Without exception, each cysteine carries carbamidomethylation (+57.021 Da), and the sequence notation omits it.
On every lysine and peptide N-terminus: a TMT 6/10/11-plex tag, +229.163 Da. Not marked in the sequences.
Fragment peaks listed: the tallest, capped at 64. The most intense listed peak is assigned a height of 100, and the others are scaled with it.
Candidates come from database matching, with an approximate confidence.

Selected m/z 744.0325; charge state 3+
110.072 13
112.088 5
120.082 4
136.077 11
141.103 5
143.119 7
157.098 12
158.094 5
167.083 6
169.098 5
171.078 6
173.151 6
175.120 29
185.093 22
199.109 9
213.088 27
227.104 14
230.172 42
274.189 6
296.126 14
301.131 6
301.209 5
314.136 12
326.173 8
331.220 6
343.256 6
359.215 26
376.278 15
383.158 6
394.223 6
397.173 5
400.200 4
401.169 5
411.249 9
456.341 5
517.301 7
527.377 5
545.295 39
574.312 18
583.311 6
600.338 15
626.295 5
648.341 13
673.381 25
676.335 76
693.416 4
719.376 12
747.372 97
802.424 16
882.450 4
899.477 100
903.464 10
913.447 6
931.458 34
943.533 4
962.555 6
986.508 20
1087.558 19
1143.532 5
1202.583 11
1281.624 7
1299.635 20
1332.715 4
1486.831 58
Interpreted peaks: imm H = 110.072; imm R-17 = 112.088; imm Y = 136.077; internal AP-28 = 141.103; internal PS-28 = 157.098; y1-17 = 158.094; internal PS-18 = 167.083; internal AP = 169.098; y1 = 175.120; internal PS = 185.093; internal PE-28 = 199.109; internal PD = 213.088; internal PE = 227.104; whole tag = 230.172; y2 = 274.189; internal PDT-18 = 296.126; internal YH = 301.131; internal PDT = 314.136; internal PEV = 326.173; a1 = 331.220; b1 = 359.215; y3-17 = 394.223; internal PSPD = 397.173; internal VYH = 400.200; internal SPDT = 401.169; y3 = 411.249; a2 = 517.301; b2 = 545.295; y4 = 574.312; internal PEVYH = 626.295; a3 = 648.341; y5 = 673.381; b3 = 676.335; a4 = 719.376; b4 = 747.372; y6 = 802.424; y7-17 = 882.450; y7 = 899.477; a6 = 903.464; b6-18 = 913.447; b6 = 931.458; y8 = 986.508; y9 = 1087.558; b8 = 1143.532; y10 = 1202.583; y11-18 = 1281.624; y11 = 1299.635
Leading candidate: EWMAPSPDTSPEVYHVR
Certainty: 99%
Modified residues: only the fixed ones; Molecular formula: C97[13C]4H149N24[15N]O30S; Precursor mass error: +1.3 ppm; Share of listed intensity explained: 84%; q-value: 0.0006; Protein: Zinc-carboxypeptidase (H16_A1107, Q0KCM3); Position in protein: 236-252; Neutral mass: 2229.076 Da; Residues whose order the peaks leave open: P5-S6

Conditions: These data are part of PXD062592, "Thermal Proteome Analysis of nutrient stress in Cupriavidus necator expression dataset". Origin (species): Cupriavidus necator H16. Recorded for this sample: strain: H16; material: cells. The peptides result from digestion with trypsin. For these measurements the instrument was Q Exactive. Where isotope peaks gave a fragment's charge, it was converted to its singly charged m/z.